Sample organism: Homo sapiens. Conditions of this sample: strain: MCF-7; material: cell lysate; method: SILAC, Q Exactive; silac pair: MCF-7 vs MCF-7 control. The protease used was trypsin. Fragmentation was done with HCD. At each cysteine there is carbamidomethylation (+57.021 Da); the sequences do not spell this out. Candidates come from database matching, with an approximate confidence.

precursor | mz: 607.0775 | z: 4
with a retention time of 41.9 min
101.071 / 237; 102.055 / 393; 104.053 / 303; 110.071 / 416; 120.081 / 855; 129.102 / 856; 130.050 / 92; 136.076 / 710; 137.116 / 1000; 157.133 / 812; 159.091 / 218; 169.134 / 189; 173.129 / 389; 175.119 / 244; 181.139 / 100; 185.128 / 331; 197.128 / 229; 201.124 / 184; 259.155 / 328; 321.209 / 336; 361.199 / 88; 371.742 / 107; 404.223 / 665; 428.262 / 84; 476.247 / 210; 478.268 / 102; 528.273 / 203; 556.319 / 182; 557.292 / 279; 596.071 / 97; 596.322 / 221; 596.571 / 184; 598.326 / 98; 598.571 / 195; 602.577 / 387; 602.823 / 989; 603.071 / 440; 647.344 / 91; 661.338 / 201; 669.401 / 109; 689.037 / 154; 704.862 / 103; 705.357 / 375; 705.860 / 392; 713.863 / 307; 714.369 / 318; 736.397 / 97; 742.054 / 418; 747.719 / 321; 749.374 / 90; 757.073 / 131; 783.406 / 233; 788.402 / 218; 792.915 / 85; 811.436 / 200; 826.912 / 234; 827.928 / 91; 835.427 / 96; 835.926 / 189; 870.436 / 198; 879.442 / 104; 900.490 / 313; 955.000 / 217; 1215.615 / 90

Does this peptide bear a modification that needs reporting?
No.

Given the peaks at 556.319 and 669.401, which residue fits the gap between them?
They sit 113.082 apart, and that matches leucine or isoleucine (L/I) (residue mass 113.084).

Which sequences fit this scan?
ALSRQLSSGVSEIRHTADRWR
Estimated probability: 99%

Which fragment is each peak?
[(602.823, "precursor-NH3++++"), (157.133, "a2"), (404.223, "y9+++"), (603.071, "precursor-NH3++++ isotope"), (110.071, "imm. H"), (102.055, "imm. E"), (705.860, "y11-NH3++ isotope"), (173.129, "internal-LS-CO"), (602.577, "precursor-H2O++++"), (705.357, "y11-NH3++"), (185.128, "b2"), (259.155, "y3++"), (747.719, "y19+++"), (714.369, "y11++ isotope"), (900.490, "b9"), (713.863, "y11++"), (557.292, "y14+++"), (175.119, "y1"), (101.071, "imm. Q"), (826.912, "y14-NH3++"), (783.406, "y13-NH3++"), (159.091, "imm. W"), (955.000, "b18++"), (476.247, "y11+++"), (528.273, "y13+++"), (661.338, "y10-H2O++"), (811.436, "b15++"), (870.436, "y15-NH3++"), (835.926, "y14++ isotope"), (201.124, "internal-LS"), (556.319, "b5"), (689.037, "b19+++"), (669.401, "b6"), (704.862, "y11-H2O++"), (835.427, "y14++"), (1215.615, "b12"), (361.199, "y2"), (428.262, "b4")]

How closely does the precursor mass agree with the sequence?
The error is +3.1 ppm relative to the theoretical m/z of 607.0756.

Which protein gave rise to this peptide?
Heat shock protein beta-1 (HSPB1, P04792), residues 76 to 96.